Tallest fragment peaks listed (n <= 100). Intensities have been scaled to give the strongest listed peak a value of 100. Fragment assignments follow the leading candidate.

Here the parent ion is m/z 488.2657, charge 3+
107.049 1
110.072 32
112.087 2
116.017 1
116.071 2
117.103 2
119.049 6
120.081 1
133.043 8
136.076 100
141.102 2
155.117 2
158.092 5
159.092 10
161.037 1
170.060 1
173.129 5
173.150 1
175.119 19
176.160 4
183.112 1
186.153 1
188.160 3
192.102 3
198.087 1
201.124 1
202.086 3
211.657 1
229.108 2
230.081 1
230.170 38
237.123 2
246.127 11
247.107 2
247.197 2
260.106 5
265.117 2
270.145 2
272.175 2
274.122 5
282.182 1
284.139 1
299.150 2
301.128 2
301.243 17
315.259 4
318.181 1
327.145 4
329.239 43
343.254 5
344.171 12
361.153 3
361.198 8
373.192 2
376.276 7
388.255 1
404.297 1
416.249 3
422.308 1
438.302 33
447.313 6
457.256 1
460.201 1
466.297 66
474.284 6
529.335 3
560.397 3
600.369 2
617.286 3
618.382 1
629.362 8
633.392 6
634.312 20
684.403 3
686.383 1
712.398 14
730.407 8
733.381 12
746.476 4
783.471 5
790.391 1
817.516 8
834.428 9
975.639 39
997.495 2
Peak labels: 175.119 is y1 | 361.198 is y2 | 474.284 is y3 | 634.312 is y4 | 733.381 is y5 | 834.428 is y6 | 997.495 is y7 | 329.239 is b1 | 466.297 is b2 | 629.362 is b3 | 730.407 is b4 | 158.092 is y1-17 | 344.171 is y2-17 | 457.256 is y3-17 | 617.286 is y4-17 | 712.398 is b4-18 | 301.243 is a1 | 438.302 is a2 | 173.129 is TV-28 internal | 183.112 is TV-18 internal | 201.124 is TV internal | 237.123 is YT-28 internal | 246.127 is C[+57.0215]I-28 internal | 247.107 is YT-18 internal | 260.106 is VC[+57.0215] internal | 265.117 is YT internal | 274.122 is C[+57.0215]I internal | 301.128 is HY internal | 361.153 is TVC[+57.0215] internal | 373.192 is VC[+57.0215]I internal | 460.201 is C[+57.0215]IW internal | 110.072 is immonium H | 112.087 is immonium R-17 | 133.043 is immonium C(cam) | 136.076 is immonium Y | 159.092 is immonium W | 230.170 is intact tag
Interpretation: [+229.1629]-VHYTVC[+57.0215]IWR
Assignment confidence: secure
Modified residues: a TMT 6/10/11-plex tag on the N-terminus and carbamidomethylation on C6 | Elemental formula: C65[13C]4H104N17[15N]O15S | Calculated mass: 1461.7754 Da | Explained intensity: 76% | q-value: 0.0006

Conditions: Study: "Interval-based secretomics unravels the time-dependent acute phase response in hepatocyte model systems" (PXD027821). Organism: Homo sapiens. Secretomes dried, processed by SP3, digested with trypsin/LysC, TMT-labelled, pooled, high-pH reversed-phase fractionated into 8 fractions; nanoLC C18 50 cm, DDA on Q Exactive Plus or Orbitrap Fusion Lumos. Sample details: material: secretome (cell culture supernatant). Digest: trypsin.